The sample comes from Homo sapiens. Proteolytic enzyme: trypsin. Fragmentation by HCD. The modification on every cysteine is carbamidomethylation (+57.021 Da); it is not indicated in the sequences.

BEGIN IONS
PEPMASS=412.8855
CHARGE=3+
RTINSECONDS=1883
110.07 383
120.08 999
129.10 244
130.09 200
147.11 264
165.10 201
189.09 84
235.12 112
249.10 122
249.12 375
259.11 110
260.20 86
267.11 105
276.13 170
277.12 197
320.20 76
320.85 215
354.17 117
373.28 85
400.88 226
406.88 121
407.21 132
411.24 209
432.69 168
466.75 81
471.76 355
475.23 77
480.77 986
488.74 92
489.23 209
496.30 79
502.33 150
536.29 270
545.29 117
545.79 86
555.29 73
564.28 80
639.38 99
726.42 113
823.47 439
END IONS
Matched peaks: {"imm(H)": 110.07, "imm(F)": 120.08, "y(1)-H2O": 129.10, "y(1)-NH3": 130.09, "y(1)": 147.11, "int(HP)": 235.12, "a(2)": 249.12, "b(2)-H2O": 259.11, "y(2)": 260.20, "int(Q[Deamidated]H)": 267.11, "b(2)": 277.12, "y(5)++": 320.20, "y(8)+++": 320.85, "y(3)": 373.28, "prec-H2O+++": 406.88, "b(7)++": 432.69, "y(8)-H2O++": 471.76, "y(8)++": 480.77, "b(8)++": 489.23, "y(4)": 502.33, "y(9)-H2O++": 536.29, "y(9)++": 545.29, "int(PSHEL)": 564.28, "y(5)": 639.38, "y(6)": 726.42, "y(7)": 823.47}
Match: FQ[Deamidated]HPSHELLK
Est. probability: 0.95
PTMs: deamidation on Q2
Elemental formula: C57H85N15O16
Intensity explained: 79%
Bond coverage: 9 of 9
Measured neutral mass: 1235.635 Da
Order not fixed by the main ion series: none